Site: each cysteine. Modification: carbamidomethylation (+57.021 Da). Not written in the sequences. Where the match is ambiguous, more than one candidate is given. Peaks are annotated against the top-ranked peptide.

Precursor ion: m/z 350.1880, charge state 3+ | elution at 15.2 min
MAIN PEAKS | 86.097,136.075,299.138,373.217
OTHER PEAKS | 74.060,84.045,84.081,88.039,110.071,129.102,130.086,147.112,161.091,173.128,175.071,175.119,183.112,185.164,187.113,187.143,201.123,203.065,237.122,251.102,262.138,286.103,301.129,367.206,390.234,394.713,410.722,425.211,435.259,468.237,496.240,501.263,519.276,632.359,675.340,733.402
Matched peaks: 147.11 [y1]; 74.06 [y1++]; 262.14 [y2]; 390.23 [y3]; 519.28 [y4]; 632.36 [y5]; 733.40 [y6]; 367.21 [y6++]; 410.72 [y7++]; 468.24 [y8++]; 129.10 [y1-H2O]; 130.09 [y1-NH3]; 501.26 [y4-H2O]; 201.12 [a2]; 84.05 [E-H2O immonium]; 84.08 [K-NH3 immonium]; 86.10 [L/I immonium]; 88.04 [D immonium]
Best match: LDSTLEKDK [secure]
Formula: C44H77N11O18 | Monoisotopic mass: 1047.5448 Da | Intensity explained: 48% | Backbone bonds with an ion: 8 of 8 | Source protein: Mitochondrial inner membrane m-AAA protease component AFG3L2 (AFG3L2, Q9Y4W6) | Position in protein: 496-504 | Organism: Homo sapiens | Neutral mass: 1047.542 Da

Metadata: The sample analysed here came from Homo sapiens. The sample: strain: K562; treatment: none (nuclear proteome); extract: nuclear extract, FASP digest; method: label-free, SAX fractionation; fraction: SAX pH 8. The proteins underwent trypsin digestion. Peptides were fragmented with HCD.